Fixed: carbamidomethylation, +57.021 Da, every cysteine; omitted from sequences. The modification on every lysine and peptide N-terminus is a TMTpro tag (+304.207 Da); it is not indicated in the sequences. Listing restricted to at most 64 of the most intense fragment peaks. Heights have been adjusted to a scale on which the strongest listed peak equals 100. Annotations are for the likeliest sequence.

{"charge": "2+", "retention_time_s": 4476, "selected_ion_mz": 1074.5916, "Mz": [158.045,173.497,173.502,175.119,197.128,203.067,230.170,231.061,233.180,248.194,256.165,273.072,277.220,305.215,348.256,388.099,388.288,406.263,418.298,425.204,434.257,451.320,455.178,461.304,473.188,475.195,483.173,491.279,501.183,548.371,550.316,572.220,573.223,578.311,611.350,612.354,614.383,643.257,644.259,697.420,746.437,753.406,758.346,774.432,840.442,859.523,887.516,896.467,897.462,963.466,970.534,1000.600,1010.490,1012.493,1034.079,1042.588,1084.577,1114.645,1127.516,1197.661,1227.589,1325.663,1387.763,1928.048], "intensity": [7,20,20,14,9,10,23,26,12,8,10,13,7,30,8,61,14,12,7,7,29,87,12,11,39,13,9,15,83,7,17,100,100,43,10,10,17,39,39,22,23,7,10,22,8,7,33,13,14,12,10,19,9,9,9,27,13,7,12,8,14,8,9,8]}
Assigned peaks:
* 451.320 = y1
* 614.383 = y2
* 434.257 = b1
* 491.279 = b2
* 578.311 = b3
* 774.432 = b5
* 887.516 = b6
* 1000.600 = b7
* 1114.645 = b8
* 1387.763 = b10
* 697.420 = y3-CH4SO
* 970.534 = y5-CH4SO
* 1084.577 = y6-CH4SO
* 1197.661 = y7-CH4SO
* 406.263 = a1
* 550.316 = a3
* 746.437 = a5
* 859.523 = a6
* 1042.588 = precursor-CH4SO 2+
* 305.215 = whole tag
Top candidate: EGSPVLLNCLM[+15.9949]YK (99%)
Formula: C83[13C]14H160N18[15N]4O27S2
Calculated mass: 2147.1616 Da
Mass error: +3.3 ppm
Explained intensity: 34%
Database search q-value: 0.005
Protein: Dolichyl-diphosphooligosaccharide--protein glycosyltransferase subunit STT3A (Stt3a, A0A8I6AND0)
Organism: Rattus norvegicus

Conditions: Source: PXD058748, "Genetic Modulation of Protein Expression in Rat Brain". The sample derives from Rattus norvegicus. Recorded for this sample: material: whole brain. Enzyme: trypsin. Precursors were fragmented using HCD; instrument: Orbitrap Fusion.